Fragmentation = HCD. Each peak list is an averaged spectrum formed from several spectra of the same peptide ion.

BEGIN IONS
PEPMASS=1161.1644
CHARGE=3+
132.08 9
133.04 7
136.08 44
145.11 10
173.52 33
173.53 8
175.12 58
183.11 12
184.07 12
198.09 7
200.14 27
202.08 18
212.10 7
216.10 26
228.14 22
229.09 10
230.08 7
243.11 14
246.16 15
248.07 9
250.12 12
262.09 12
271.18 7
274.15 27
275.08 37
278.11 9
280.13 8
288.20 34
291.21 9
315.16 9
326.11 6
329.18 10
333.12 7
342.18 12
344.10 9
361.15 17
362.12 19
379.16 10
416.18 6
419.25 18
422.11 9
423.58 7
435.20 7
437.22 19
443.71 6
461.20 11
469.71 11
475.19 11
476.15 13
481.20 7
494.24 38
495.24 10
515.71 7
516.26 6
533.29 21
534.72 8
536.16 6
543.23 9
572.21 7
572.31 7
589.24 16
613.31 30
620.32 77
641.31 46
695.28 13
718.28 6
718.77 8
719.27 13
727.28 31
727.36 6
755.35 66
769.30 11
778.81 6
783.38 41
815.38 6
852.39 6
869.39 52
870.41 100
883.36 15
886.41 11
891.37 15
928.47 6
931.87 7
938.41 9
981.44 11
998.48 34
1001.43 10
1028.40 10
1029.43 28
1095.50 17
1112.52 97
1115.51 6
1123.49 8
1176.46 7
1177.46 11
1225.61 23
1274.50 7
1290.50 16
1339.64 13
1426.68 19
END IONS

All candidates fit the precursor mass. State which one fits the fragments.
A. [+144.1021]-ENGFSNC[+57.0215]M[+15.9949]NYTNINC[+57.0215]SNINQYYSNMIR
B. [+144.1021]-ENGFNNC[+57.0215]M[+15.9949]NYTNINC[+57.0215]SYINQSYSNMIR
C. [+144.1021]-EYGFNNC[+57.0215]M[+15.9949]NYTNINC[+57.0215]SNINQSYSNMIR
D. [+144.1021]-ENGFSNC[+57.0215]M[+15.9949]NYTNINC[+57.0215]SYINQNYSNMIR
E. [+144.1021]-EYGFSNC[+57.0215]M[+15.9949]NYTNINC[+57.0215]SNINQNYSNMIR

C: [+144.1021]-EYGFNNC[+57.0215]M[+15.9949]NYTNINC[+57.0215]SNINQSYSNMIR. A count of matched b and y ions gives 7 for A, 12 for B, 22 for C, 7 for D and 11 for E.

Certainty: 99%
Assignments:
- Imm-C(cam), 133.04
- Imm-Y, 136.08
- tag ion, 145.11
- y1, 175.12
- SN-H2O internal, 184.07
- TN-H2O internal, 198.09
- NI-CO internal, 200.14
- SN internal, 202.08
- TN internal, 216.10
- NI internal, 228.14
- NN internal, 229.09
- NQ internal, 243.11
- a1, 246.16
- C[+57.0215]S internal, 248.07
- NY-CO internal, 250.12
- M[+15.9949]N internal, 262.09
- y2-NH3, 271.18
- b1, 274.15
- NC[+57.0215] internal, 275.08
- NY internal, 278.11
- y2, 288.20
- SNI internal, 315.16
- TNI internal, 329.18
- SNM internal, 333.12
- NIN internal, 342.18
- NC[+57.0215]S-H2O internal, 344.10
- NYT-H2O internal, 361.15
- NC[+57.0215]S internal, 362.12
- NYT internal, 379.16
- y3, 419.25
- NC[+57.0215]M[+15.9949] internal, 422.11
- b2, 437.22
- INC[+57.0215]S internal, 475.19
- NC[+57.0215]SN internal, 476.15
- b3, 494.24
- b3 iso1, 495.24
- y4-NH3, 516.26
- y4, 533.29
- NNC[+57.0215]M[+15.9949] internal, 536.16
- y10++, 613.31
- y5, 620.32
- b4, 641.31
- a5, 727.36
- b5, 755.35
- y6, 783.38
- b6, 869.39
- y7, 870.41
- y8-NH3, 981.44
- y8, 998.48
- a7, 1001.43
- b7, 1029.43
- y9-NH3, 1095.50
- y9, 1112.52
- b8, 1176.46
- y10, 1225.61
- b9, 1290.50
- y11, 1339.64
- y12, 1426.68